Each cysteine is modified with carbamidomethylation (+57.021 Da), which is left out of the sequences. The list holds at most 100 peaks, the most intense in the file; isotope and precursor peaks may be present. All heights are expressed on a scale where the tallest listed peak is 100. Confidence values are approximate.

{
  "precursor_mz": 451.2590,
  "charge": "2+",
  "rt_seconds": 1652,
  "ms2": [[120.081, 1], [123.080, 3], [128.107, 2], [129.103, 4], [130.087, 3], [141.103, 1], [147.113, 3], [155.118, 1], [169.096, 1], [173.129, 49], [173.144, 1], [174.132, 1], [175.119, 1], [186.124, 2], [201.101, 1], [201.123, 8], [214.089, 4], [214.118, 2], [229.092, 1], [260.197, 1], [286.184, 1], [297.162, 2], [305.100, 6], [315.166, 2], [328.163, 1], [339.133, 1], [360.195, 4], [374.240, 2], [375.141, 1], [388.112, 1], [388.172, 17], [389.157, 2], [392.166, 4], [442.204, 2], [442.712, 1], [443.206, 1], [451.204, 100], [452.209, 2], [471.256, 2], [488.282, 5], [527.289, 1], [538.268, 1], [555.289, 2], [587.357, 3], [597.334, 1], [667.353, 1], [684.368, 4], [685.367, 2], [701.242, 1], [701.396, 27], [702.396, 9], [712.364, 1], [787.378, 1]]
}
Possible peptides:
  TVNVNNLK (very high)
Modifications: none | Error: +0.6 ppm | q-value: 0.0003 | Protein match: DNA, SC023 (AO090023000905, Q2UGB5) | Residues whose order the peaks leave open: T1-V2
Assignments: 129.10 is y1-H2O | 130.09 is y1-NH3 | 147.11 is y1 | 173.13 is a2 | 174.13 is a2 iso1 | 186.12 is VN-CO internal | 201.12 is b2 | 214.12 is VN internal | 229.09 is NN internal | 260.20 is y2 | 315.17 is b3 | 328.16 is NVN internal | 374.24 is y3 | 442.20 is NVNN internal | 443.21 is NVNN internal iso1 | 471.26 is y4-NH3 | 488.28 is y4 | 587.36 is y5 | 684.37 is y6-NH3 | 685.37 is y6-NH3 iso1 | 701.40 is y6 | 702.40 is y6 iso1

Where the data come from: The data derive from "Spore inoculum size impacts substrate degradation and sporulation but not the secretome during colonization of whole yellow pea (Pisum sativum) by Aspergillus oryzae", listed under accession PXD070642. Organisms in this study: Lathyrus oleraceus and Aspergillus oryzae RIB40. Sample details: material: aqueous extract of colonized pea; time: 7 days; medium: whole yellow pea (solid-state fermentation). Proteolysis: trypsin. Spectra from Orbitrap Exploris 480.